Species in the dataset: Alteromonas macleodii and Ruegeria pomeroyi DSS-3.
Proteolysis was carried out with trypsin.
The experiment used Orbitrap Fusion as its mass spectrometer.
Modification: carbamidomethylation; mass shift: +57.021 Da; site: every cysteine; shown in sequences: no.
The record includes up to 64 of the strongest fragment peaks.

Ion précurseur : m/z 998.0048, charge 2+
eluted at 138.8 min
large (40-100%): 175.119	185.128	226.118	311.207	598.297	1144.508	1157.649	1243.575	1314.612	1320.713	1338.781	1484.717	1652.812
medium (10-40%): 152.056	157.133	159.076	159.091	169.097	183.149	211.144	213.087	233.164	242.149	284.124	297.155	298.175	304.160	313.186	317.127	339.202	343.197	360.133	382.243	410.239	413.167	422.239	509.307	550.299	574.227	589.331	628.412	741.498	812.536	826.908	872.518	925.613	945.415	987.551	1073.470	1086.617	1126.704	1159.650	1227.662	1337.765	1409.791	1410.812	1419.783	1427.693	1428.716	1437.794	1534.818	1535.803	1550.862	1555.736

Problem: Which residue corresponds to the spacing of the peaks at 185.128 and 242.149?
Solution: Here the gap is 57.021, a match for glycine (G) with its residue mass of 57.021.

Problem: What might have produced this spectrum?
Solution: ALGTPAGIAVAQMTDFFER, high

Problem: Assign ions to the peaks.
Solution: 175.119 -> y1 +R | 304.160 -> y2 +E | 598.297 -> y4 +FF | 945.415 -> y7 +MTD | 1073.470 -> y8 +Q | 1144.508 -> y9 +A | 1243.575 -> y10 +V | 1314.612 -> y11 +A | 1427.693 -> y12 +I | 1484.717 -> y13 +G | 1652.812 -> y15 +PA | 826.908 -> y15^2+ | 185.128 -> b2 +AL | 242.149 -> b3 +G | 343.197 -> b4 +T | 422.239 -> b5-H2O | 550.299 -> b7-H2O | 157.133 -> a2 | 159.076 -> internal GT | 169.097 -> internal PA | 226.118 -> internal PAG | 313.186 -> internal AGIA | 339.202 -> internal PAGI | 410.239 -> internal PAGIA | 509.307 -> internal PAGIAV
Likely interfering peptide: VGCAADVYAVDALVTAIER/2 at m/z 997.00, with 317.127 -> b3 | 574.227 -> b6 | 589.331 -> y5 | 872.518 -> y8 | 987.551 -> y9 | 1086.617 -> y10 | 1157.649 -> y11 | 1320.713 -> y12 | 1419.783 -> y13 | 1534.818 -> y14